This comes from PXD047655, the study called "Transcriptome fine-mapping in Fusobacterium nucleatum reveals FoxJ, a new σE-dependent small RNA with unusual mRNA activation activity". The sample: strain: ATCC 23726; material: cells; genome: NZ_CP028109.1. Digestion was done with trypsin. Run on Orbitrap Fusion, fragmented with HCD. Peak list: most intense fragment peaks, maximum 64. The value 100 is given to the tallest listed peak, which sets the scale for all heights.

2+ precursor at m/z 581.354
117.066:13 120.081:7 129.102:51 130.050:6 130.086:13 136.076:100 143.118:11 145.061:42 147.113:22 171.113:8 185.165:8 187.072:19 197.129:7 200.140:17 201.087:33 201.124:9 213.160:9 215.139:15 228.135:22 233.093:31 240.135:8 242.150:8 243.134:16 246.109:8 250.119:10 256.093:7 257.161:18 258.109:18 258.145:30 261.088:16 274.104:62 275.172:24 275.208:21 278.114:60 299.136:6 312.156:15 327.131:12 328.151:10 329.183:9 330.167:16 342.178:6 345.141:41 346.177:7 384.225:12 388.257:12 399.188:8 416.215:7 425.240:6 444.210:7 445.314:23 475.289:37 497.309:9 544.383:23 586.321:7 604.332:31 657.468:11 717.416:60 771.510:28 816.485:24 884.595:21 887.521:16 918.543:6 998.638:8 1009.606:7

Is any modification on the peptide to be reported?
No modification to report.

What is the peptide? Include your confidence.
YNINIVGIKK (near certain)

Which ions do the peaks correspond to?
imm Y (136.076); b2+ (278.114); y1-H2O+ (129.102); y7+ (771.510); y5+ (544.383); y4+ (445.314); y1+ (147.113); y8+ (884.595); y2+ (275.208); b2-NH3+ (261.088); y1-NH3+ (130.086); int NIVG (384.225); y6+ (657.468); a2+ (250.119); y9+ (998.638); int NIN (342.178)
Probable co-eluting peptide: SGEAVLESLQK/2 at m/z 580.81, with b2+ (145.061); b3+ (274.104); y2+ (275.172); b4+ (345.141); y3+ (388.257); b5+ (444.210); y4+ (475.289); y5+ (604.332); y6+ (717.416); y7+ (816.485); y8+ (887.521)